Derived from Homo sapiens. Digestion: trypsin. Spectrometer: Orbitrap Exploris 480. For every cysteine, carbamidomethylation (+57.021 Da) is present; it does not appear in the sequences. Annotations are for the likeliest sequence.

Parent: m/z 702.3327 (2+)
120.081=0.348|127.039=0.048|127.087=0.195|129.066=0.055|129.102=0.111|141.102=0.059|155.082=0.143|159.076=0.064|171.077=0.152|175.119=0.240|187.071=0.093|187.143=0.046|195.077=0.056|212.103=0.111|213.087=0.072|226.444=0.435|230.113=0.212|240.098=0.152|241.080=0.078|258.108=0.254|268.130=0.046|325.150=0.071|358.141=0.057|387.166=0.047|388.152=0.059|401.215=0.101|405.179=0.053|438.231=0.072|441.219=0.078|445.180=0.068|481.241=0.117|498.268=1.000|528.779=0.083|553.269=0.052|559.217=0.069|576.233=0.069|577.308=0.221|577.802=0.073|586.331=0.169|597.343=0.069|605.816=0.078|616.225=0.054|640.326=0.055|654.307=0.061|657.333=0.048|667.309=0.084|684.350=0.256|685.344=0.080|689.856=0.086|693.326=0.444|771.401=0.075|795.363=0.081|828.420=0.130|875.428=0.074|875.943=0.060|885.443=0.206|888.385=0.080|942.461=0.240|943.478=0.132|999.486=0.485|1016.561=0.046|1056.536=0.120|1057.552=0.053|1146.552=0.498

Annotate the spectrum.
498.27: y_4, 1146.55: y_12, 999.49: y_11, 693.33: p-H2O++, 120.08: immonium F, 258.11: b_2, 942.46: y_10, 175.12: y_1, 230.11: a_2, 885.44: y_9, 240.10: b_2-H2O, 828.42: y_8, 481.24: y_4-NH3, 401.22: y_3, 888.39: b_10-H2O, 241.08: b_2-NH3, 771.40: y_7, 597.34: y_5, 559.22: b_6-NH3, 388.15: b_3-NH3, 405.18: b_3, 387.17: b_3-H2O

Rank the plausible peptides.
QEFGGGGSSVPPER
Conf.: very strong

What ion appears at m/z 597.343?
That peak, m/z 597.343, is y_5: the last 5 residues (VPPER), charge 1+.

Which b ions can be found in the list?
b2 and b3.

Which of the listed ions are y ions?
y1, y3, y4, y5, y7, y8, y9, y10, y11 and y12.